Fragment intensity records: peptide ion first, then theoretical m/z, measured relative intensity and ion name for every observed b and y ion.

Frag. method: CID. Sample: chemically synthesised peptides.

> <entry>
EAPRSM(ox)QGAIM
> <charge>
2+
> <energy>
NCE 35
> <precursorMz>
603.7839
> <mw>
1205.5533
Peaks
201.087 = 8 b2
263.142 = 168 y2
271.140 = 5 b5^2
298.140 = 11 b3
334.180 = 8 y3
391.201 = 17 y4
437.198 = 22 b8^2
454.241 = 39 b4
455.218 = 34 y8^2
472.716 = 319 b9^2
503.744 = 400 y9^2
519.260 = 36 y5
529.258 = 999 b10^2
539.263 = 100 y10^2
541.273 = 15 b5
666.295 = 8 y6
688.308 = 24 b6
753.327 = 26 y7
816.367 = 43 b7
873.388 = 17 b8
909.428 = 11 y8
944.425 = 255 b9
1006.481 = 43 y9
1057.510 = 27 b10
1077.518 = 4 y10
END

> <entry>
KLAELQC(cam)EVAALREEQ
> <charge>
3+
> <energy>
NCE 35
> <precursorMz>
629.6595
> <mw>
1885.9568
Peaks
242.186 = 15 b2
276.119 = 5 y2
278.179 = 2 b5^2
281.135 = 4 y4^2
313.223 = 7 b3
337.677 = 4 y5^2
342.208 = 13 b6^2
373.196 = 13 y6^2
405.162 = 16 y3
408.714 = 13 y7^2
422.223 = 9 b7^2
442.266 = 25 b4
458.248 = 6 y8^2
486.745 = 26 b8^2
536.279 = 211 b9^2
555.350 = 43 b5
561.263 = 67 y4
571.797 = 214 b10^2
602.785 = 72 y10^2
607.316 = 333 b11^2
663.858 = 288 b12^2
674.347 = 91 y5
683.409 = 21 b6
723.356 = 9 y12^2
741.909 = 279 b13^2
745.384 = 65 y6
787.878 = 17 y13^2
806.430 = 162 b14^2
816.421 = 69 y7
823.396 = 16 y14^2
843.439 = 25 b7
870.951 = 999 b15^2
879.938 = 25 y15^2
915.489 = 11 y8
972.482 = 20 b8
1044.532 = 2 y9
1071.550 = 25 b9
1142.587 = 11 b10
1213.625 = 6 b11
1326.709 = 1 b12
END

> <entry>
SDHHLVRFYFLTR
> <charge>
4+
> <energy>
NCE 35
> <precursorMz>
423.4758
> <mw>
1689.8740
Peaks
170.566 = 12 b3^2
175.119 = 292 y1
195.129 = 49 y3^2
197.428 = 28 b5^3
203.066 = 103 b2
230.450 = 39 b6^3
239.096 = 83 b4^2
276.167 = 637 y2
282.484 = 36 b7^3
295.638 = 108 b5^2
331.507 = 112 b8^3
340.125 = 72 b3
345.172 = 65 b6^2
350.195 = 60 y5^2
385.861 = 671 b9^3
389.251 = 735 y3
405.573 = 999 y9^3
423.222 = 10 b7^2
423.729 = 10 y6^2
434.884 = 75 b10^3
451.259 = 173 y10^3
472.579 = 165 b11^3
477.184 = 184 b4
496.757 = 649 b8^2
496.946 = 649 y11^3
501.780 = 131 y7^2
506.261 = 218 b12^3
535.288 = 641 y12^3
536.319 = 249 y4
551.314 = 452 y8^2
578.288 = 619 b9^2
590.268 = 26 b5
607.856 = 403 y9^2
651.823 = 534 b10^2
676.385 = 134 y10^2
689.337 = 29 b6
699.382 = 46 y5
708.365 = 21 b11^2
744.915 = 3 y11^2
758.888 = 3 b12^2
845.438 = 3 b7
846.451 = 7 y6
992.506 = 3 b8
1155.569 = 2 b9
END

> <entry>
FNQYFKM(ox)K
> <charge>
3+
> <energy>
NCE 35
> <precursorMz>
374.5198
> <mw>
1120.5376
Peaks
147.113 = 20 y1
211.625 = 8 y3^2
262.119 = 102 b2
285.159 = 16 y4^2
294.148 = 23 y2
366.691 = 52 y5^2
390.177 = 23 b3
422.243 = 321 y3
430.720 = 283 y6^2
487.742 = 999 y7^2
488.223 = 492 b7^2
553.241 = 14 b4
569.312 = 17 y4
700.309 = 6 b5
732.375 = 19 y5
828.404 = 5 b6
975.439 = 1 b7
END

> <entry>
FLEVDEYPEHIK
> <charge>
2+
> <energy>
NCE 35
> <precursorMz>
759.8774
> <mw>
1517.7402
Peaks
260.197 = 47 y2
261.160 = 201 b2
390.202 = 272 b3
397.256 = 70 y3
458.232 = 75 y7^2
489.271 = 112 b4
526.298 = 26 y4
565.280 = 53 y9^2
604.298 = 143 b5
623.351 = 999 y5
629.801 = 349 y10^2
630.283 = 349 b10^2
686.343 = 126 y11^2
686.825 = 126 b11^2
733.340 = 152 b6
786.414 = 479 y6
896.404 = 160 b7
915.457 = 372 y7
993.456 = 16 b8
1030.484 = 814 y8
1122.499 = 25 b9
1129.552 = 448 y9
1258.595 = 258 y10
1259.558 = 294 b10
1371.679 = 16 y11
1372.642 = 132 b11
END

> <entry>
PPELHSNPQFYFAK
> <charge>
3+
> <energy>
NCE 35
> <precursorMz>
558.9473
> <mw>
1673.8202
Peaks
183.113 = 6 y3^2
195.113 = 16 b2
218.150 = 15 y2
287.653 = 74 b5^2
324.155 = 40 b3
331.169 = 82 b6^2
338.179 = 6 y5^2
365.218 = 137 y3
388.190 = 596 b7^2
402.208 = 10 y6^2
436.717 = 60 b8^2
437.239 = 75 b4
450.734 = 999 y7^2
500.746 = 264 b9^2
507.756 = 60 y8^2
528.282 = 154 y4
551.272 = 29 y9^2
574.280 = 316 b10^2
574.298 = 316 b5
619.801 = 33 y10^2
655.812 = 132 b11^2
661.330 = 49 b6
675.350 = 391 y5
676.343 = 194 y11^2
729.346 = 102 b12^2
764.865 = 80 b13^2
775.373 = 376 b7
789.391 = 601 y13^2
803.409 = 74 y6
872.426 = 9 b8
900.461 = 744 y7
1000.485 = 15 b9
1014.504 = 48 y8
1101.536 = 32 y9
1147.553 = 8 b10
1238.595 = 5 y10
1310.616 = 2 b11
1351.679 = 2 y11
END

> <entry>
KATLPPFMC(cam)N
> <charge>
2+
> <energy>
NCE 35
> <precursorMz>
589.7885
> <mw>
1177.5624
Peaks
200.139 = 19 b2
256.166 = 6 b5^2
293.091 = 63 y2
301.187 = 17 b3
378.226 = 15 b7^2
414.271 = 672 b4
424.132 = 104 y3
511.324 = 43 b5
523.762 = 249 b9^2
571.200 = 178 y4
608.377 = 8 b6
668.253 = 56 y5
755.445 = 132 b7
765.306 = 999 y6
878.390 = 42 y7
886.486 = 129 b8
979.438 = 10 y8
1046.516 = 113 b9
1050.475 = 13 y9
END

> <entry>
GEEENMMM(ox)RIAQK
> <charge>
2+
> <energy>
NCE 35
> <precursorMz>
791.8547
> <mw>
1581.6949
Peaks
275.171 = 94 y2
316.114 = 38 b3
346.208 = 222 y3
445.157 = 50 b4
447.238 = 17 y7^2
459.293 = 229 y4
559.199 = 39 b5
569.780 = 479 y9^2
615.394 = 368 y5
619.254 = 52 b10^2
634.301 = 508 y10^2
654.773 = 113 b11^2
690.240 = 315 b6
698.823 = 999 y11^2
763.344 = 192 y12^2
821.280 = 6 b7
893.470 = 243 y7
968.316 = 60 b8
1024.510 = 228 y8
1124.417 = 227 b9
1138.553 = 128 y9
1237.501 = 297 b10
1267.596 = 23 y10
1308.538 = 512 b11
1396.638 = 14 y11
1436.597 = 350 b12
1525.681 = 8 y12
END

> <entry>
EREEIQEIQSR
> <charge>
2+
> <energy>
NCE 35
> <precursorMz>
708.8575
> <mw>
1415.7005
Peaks
262.151 = 19 y2
286.151 = 33 b2
329.164 = 6 b5^2
390.210 = 43 y3
393.193 = 4 b6^2
415.194 = 34 b3
437.243 = 3 y7^2
457.714 = 9 b7^2
503.294 = 237 y4
514.256 = 7 b8^2
544.236 = 106 b4
566.286 = 2 y9^2
578.286 = 7 b9^2
621.802 = 15 b10^2
632.336 = 91 y5
644.336 = 999 y10^2
657.320 = 44 b5
760.395 = 135 y6
785.379 = 58 b6
873.479 = 212 y7
914.421 = 203 b7
1002.521 = 93 y8
1027.505 = 94 b8
1131.564 = 115 y9
1155.564 = 59 b9
1242.596 = 41 b10
END

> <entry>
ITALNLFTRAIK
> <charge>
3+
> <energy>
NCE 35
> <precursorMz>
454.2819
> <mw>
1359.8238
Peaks
147.113 = 5 y1
166.121 = 2 y3^2
215.139 = 142 b2
244.171 = 4 y4^2
260.197 = 4 y2
286.176 = 9 b3
294.695 = 3 y5^2
331.234 = 2 y3
368.229 = 10 y6^2
399.260 = 15 b4
424.771 = 35 y7^2
481.793 = 101 y8^2
513.303 = 7 b5
538.335 = 81 y9^2
551.324 = 16 b10^2
573.853 = 990 y10^2
607.866 = 10 b11^2
624.377 = 999 y11^2
626.387 = 11 b6
735.451 = 8 y6
773.456 = 1 b7
848.535 = 1 y7
962.578 = 1 y8
1101.641 = 4 b10
END

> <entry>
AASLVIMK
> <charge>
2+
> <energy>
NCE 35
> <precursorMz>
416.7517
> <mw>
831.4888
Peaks
143.081 = 176 b2
147.113 = 35 y1
230.114 = 34 b3
278.153 = 47 y2
302.199 = 3 y5^2
343.198 = 41 b4
345.715 = 67 y6^2
381.233 = 41 y7^2
391.237 = 71 y3
442.266 = 47 b5
490.306 = 107 y4
555.350 = 49 b6
603.390 = 84 y5
686.391 = 65 b7
690.422 = 999 y6
761.459 = 21 y7
END